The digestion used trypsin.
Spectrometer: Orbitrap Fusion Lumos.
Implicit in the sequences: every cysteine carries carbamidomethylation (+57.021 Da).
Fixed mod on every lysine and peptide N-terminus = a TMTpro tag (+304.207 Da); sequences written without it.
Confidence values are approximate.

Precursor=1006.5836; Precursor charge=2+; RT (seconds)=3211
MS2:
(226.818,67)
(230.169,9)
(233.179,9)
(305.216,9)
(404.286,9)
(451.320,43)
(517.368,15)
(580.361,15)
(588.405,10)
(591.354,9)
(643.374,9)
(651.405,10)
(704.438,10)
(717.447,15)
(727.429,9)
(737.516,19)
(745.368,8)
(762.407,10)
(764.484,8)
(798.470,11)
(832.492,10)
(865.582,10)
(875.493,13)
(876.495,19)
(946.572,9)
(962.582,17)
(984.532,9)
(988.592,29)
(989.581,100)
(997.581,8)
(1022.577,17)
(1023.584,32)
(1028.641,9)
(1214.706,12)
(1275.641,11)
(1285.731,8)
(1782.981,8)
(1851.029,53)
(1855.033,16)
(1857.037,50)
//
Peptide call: KQYGEAFEK
Est. probability: 0.99
Modified residues: only the fixed ones | Monoisotopic mass: 2011.1560 Da | Mass error: -1.7 ppm | Bonds covered: 7 of 8 | Neutral mass: 2011.153 Da
Assignments:
| m/z | ion |
|---|---|
| 305.22 | tag ion |
| 451.32 | y1+ |
| 580.36 | y2+ |
| 643.37 | b6++ |
| 727.43 | y3+ |
| 737.52 | b1+ |
| 798.47 | y4+ |
| 865.58 | b2+ |
| 984.53 | y6+ |
| 997.58 | p-H2O++ |
| 1028.64 | b3+ |
| 1214.71 | b5+ |
| 1275.64 | y8+ |
| 1285.73 | b6+ |